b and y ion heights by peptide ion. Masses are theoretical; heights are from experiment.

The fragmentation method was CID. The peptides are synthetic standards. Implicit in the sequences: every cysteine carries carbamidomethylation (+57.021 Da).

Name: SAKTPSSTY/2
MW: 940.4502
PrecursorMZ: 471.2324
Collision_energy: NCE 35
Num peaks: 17
159.08 135 b2+
182.08 486 y1+
283.13 270 y2+
287.17 108 b3+
370.16 108 y3+
380.70 945 b8++
388.22 216 b4+
392.20 54 y7++
427.72 54 y8++
457.19 108 y4+
485.27 54 b5+
554.25 216 y5+
572.30 108 b6+
655.29 270 y6+
659.34 243 b7+
760.38 999 b8+
783.39 918 y7+

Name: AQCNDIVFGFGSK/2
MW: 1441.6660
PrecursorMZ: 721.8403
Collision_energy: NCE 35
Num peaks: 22
234.14 20 y2+
291.17 170 y3+
360.13 90 b3+
438.23 100 y4+
474.18 30 b4+
495.26 539 y5+
589.20 130 b5+
622.29 599 y11++
642.32 999 y6+
686.32 160 y12++
702.29 260 b6+
741.39 699 y7+
801.36 270 b7+
854.48 290 y8+
948.42 190 b8+
969.50 210 y9+
1005.45 50 b9+
1083.55 320 y10+
1152.51 260 b10+
1209.54 30 b11+
1243.58 939 y11+
1296.57 40 b12+

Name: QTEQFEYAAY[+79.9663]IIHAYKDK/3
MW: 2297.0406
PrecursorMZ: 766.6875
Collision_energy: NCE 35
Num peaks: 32
262.14 60 y2+
277.15 10 y4++
359.16 60 b3+
381.20 40 y6++
390.23 60 y3+
437.74 50 y7++
487.21 30 b4+
494.28 100 y8++
553.30 110 y4+
615.80 110 y9++
624.34 220 y5+
634.28 60 b5+
651.32 220 y10++
686.84 440 y11++
761.39 40 y6+
832.89 999 y13++
837.86 80 b13++
873.38 30 b14++
874.48 100 y7+
906.42 509 y14++
926.39 60 b7+
954.91 40 b15++
970.45 210 y15++
987.56 40 y8+
997.43 20 b8+
1018.96 100 b16++
1034.97 320 y16++
1068.46 160 b9+
1076.47 160 b17++
1085.50 100 y17++
1230.59 20 y9+
1301.63 20 y10+